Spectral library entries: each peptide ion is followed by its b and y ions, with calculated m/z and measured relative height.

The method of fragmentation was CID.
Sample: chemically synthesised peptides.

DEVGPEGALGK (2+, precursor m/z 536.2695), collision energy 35
204.134 40 y2
245.077 450 b2
317.218 40 y3
336.190 30 y7²⁺
344.145 240 b3
401.167 120 b4
414.235 420 y9²⁺
445.277 50 y5
627.262 20 b6
671.372 250 y7
728.394 999 y8
755.321 30 b8
827.462 460 y9
868.405 80 b9
925.426 20 b10

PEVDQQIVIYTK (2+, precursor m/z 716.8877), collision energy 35
227.103 310 b2
248.160 150 y2
326.171 260 b3
411.224 809 y3
441.198 529 b4
496.792 10 y8²⁺
524.308 719 y4
554.306 10 y9²⁺
569.257 130 b5
603.840 120 y10²⁺
623.376 519 y5
668.361 20 y11²⁺
697.315 250 b6
736.460 330 y6
810.399 330 b7
864.519 350 y7
909.468 440 b8
992.578 669 y8
1022.552 559 b9
1107.604 699 y9
1185.615 180 b10
1206.673 999 y10
1286.663 80 b11
1335.715 80 y11

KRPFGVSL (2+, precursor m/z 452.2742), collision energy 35
132.102 70 y1
219.134 699 y2
285.203 220 b2
318.202 10 y3
343.211 180 b6²⁺
375.224 20 y4
386.727 829 b7²⁺
529.325 100 b4
586.346 80 b5
619.345 350 y6
685.414 999 b6
772.446 200 b7
775.446 130 y7

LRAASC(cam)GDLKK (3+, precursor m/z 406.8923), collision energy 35
147.113 160 y1
194.650 250 y3²⁺
206.637 20 b4²⁺
250.153 340 b5²⁺
252.163 70 y4²⁺
270.192 90 b2
275.208 150 y2
280.674 200 y5²⁺
330.168 100 b6²⁺
341.230 70 b3
358.679 40 b7²⁺
360.689 330 y6²⁺
388.292 310 y3
412.267 290 b4
416.193 50 b8²⁺
439.724 10 y8²⁺
472.735 30 b9²⁺
475.242 90 y9²⁺
499.299 539 b5
503.319 270 y4
536.782 80 b10²⁺
553.293 50 y10²⁺
560.340 999 y5
659.329 90 b6
716.351 30 b7
720.371 140 y6
807.403 20 y7
831.378 210 b8
944.462 190 b9

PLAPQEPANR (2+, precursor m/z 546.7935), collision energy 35
211.144 200 b2
282.181 300 b3
406.206 310 y7²⁺
441.725 350 y8²⁺
457.252 170 y4
507.293 20 b5
586.294 60 y5
636.335 80 b6
714.353 40 y6
811.406 999 y7
882.443 300 y8
995.527 20 y9

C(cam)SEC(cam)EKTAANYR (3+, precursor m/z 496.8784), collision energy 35
175.119 30 y1
226.616 30 y3²⁺
248.070 80 b2
262.135 40 y4²⁺
297.653 80 y5²⁺
338.182 80 y2
348.177 100 y6²⁺
377.113 80 b3
397.644 40 b6²⁺
412.225 160 y7²⁺
448.168 120 b7²⁺
452.225 420 y3
476.746 250 y8²⁺
483.686 100 b8²⁺
519.205 50 b9²⁺
523.262 899 y4
537.143 50 b4
556.761 340 y9²⁺
576.226 20 b10²⁺
594.299 559 y5
621.283 999 y10²⁺
657.758 30 b11²⁺
664.799 599 y11²⁺
666.186 220 b5
695.347 380 y6
794.281 180 b6
823.442 10 y7
895.328 10 b7

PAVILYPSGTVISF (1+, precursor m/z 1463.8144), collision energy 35
494.334 60 b5
657.397 320 b6
710.372 20 y7
754.450 30 b7
807.425 999 y8
841.482 60 b8
898.503 60 b9
970.488 390 y9
999.551 120 b10
1083.572 110 y10
1098.619 300 b11
1196.656 50 y11
1211.703 559 b12
1295.725 10 y12
1298.735 340 b13

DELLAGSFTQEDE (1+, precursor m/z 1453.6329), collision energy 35
471.245 10 b4
520.189 50 y4
542.282 50 b5
599.304 40 b6
621.236 160 y5
686.336 130 b7
768.305 220 y6
833.404 230 b8
855.337 150 y7
912.358 659 y8
934.452 320 b9
983.395 789 y9
1062.510 450 b10
1096.479 639 y10
1191.553 999 b11
1209.563 360 y11
1306.580 559 b12
1338.606 130 y12

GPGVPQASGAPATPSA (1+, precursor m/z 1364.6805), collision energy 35
536.283 30 b6
543.277 150 y6
607.320 60 b7
614.314 20 y7
671.336 10 y8
694.352 70 b8
751.373 60 b9
758.368 40 y9
822.410 519 b10
829.405 40 y10
919.463 40 b11
990.500 150 b12
1054.516 999 y12
1091.548 719 b13
1153.585 30 y13
1188.601 30 b14
1210.606 70 y14
1275.633 100 b15
1307.659 20 y15